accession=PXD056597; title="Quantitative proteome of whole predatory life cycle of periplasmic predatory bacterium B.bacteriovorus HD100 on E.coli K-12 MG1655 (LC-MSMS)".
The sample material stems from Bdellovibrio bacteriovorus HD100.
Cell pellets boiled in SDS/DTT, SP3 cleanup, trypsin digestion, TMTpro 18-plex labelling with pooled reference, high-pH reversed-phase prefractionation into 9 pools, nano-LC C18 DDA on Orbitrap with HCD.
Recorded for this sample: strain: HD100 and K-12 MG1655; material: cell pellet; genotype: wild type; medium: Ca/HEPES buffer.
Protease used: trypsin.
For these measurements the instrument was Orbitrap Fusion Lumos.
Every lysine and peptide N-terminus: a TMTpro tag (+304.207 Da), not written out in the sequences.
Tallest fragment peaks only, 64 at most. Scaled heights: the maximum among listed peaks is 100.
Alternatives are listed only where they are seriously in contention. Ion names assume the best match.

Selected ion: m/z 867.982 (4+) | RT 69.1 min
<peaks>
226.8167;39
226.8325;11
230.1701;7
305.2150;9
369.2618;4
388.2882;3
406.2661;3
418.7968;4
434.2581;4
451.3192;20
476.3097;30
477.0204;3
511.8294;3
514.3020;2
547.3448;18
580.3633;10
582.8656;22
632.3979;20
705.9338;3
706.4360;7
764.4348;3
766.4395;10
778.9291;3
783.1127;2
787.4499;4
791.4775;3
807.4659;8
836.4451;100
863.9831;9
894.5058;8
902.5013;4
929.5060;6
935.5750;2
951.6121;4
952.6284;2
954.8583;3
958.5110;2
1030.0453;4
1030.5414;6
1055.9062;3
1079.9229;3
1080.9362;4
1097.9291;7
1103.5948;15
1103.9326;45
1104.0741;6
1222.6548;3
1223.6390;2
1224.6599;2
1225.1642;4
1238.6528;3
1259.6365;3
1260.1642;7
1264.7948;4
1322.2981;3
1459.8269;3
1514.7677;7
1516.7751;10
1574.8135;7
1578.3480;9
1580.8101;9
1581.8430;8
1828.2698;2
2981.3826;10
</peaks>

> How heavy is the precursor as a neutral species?
Multiplying (m/z − 1.00728) by 4 gives a neutral mass of 3467.899 Da.

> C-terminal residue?
K = lysine.

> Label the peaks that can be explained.
y1 at 451.3192 | y2 at 580.3633 | y3 at 766.4395 | y5 at 894.5058 | y13++ at 1030.0453 | b1++ at 369.2618 | b2++ at 418.7968 | b3 at 951.6121 | b3++ at 476.3097 | b4++ at 511.8294 | b5++ at 547.3448 | b6++ at 582.8656 | b7++ at 632.3979 | b8++ at 705.9338 | whole tag at 305.2150 | y13++ 13C at 1030.5414

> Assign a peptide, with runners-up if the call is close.
KVDAAAVFSDDEKGTQGAWEK (prob. 0.99)

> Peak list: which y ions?
y1, y2, y3, y5 and y13.

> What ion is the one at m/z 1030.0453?
The peak at m/z 1030.0453 belongs to y13++, i.e. the last 13 residues (SDDEKGTQGAWEK), charge 2+.

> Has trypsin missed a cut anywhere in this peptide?
2; cleavage was missed after K1 and K13.